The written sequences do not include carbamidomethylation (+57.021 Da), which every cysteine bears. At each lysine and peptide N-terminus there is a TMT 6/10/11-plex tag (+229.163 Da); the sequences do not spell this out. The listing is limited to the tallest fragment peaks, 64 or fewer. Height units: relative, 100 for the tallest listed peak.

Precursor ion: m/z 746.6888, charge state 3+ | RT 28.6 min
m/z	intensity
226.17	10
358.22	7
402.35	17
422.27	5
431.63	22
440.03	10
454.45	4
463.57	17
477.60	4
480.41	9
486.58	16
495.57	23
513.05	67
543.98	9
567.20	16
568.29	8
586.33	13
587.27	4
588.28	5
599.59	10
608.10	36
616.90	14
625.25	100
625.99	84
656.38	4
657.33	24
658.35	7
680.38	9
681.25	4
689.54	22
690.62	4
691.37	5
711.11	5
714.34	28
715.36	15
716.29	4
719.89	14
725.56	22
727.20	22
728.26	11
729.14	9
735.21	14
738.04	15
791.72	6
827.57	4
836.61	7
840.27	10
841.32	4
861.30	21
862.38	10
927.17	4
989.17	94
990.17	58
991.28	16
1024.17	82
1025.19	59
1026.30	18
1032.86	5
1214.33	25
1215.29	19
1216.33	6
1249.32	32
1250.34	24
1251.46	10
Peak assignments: 402.35 [b2] | 513.05 [y9 2+] | 543.98 [b9 2+] | 567.20 [y5] | 586.33 [b4] | 587.27 [b4 M+1] | 608.10 [b10 2+] | 625.25 [y11 2+] | 656.38 [b11 2+] | 657.33 [b5] | 658.35 [b5 M+1] | 680.38 [y12-H2O 2+] | 689.54 [y12 2+] | 714.34 [b6] | 715.36 [b6 M+1] | 727.20 [y6] | 728.26 [y6 M+1] | 791.72 [y14 2+] | 836.61 [b14 2+] | 840.27 [y7] | 841.32 [y7 M+1] | 861.30 [b7] | 862.38 [b7 M+1] | 927.17 [y8] | 989.17 [b8] | 990.17 [b8 M+1] | 1024.17 [y9] | 1025.19 [y9 M+1] | 1214.33 [b10] | 1215.29 [b10 M+1] | 1249.32 [y11] | 1250.34 [y11 M+1]
Assignment: TAPSAGM[+15.9949]QPQPSLCSSAM[+15.9949]R
Probability: 99%
PTMs: oxidation on M7 and oxidation on M18
Formula: C87[13C]4H153N26[15N]O32S3
Monoisotopic mass: 2237.0442 Da
Precursor mass error: +0.2 ppm
From protein: Calcium/calmodulin-dependent protein kinase type II subunit gamma (CAMK2G, Q13555)
Residues: 408-426
Taxon: Homo sapiens
Measured neutral mass: 2237.045 Da
Residues the ladder does not order: T1-A2, P3-S4, S15-R19

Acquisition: The sample under study is from Homo sapiens. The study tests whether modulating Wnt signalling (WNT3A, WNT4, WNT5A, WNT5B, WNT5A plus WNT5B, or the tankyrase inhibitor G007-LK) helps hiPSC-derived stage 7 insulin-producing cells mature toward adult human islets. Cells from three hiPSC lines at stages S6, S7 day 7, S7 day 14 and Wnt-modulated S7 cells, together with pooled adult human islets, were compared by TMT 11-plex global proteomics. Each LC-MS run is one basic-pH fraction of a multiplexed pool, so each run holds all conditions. The sample: run type: fraction series; material: hiPSC-derived pancreatic endocrine cells and adult pancreatic islets (mixed in TMT pool); extract: basic pH reversed-phase peptide fraction. The peptides come from proteins digested with trypsin. Which instrument and fragmentation? Orbitrap Fusion and CID. Expect fragment mass errors of up to 0.5 m/z.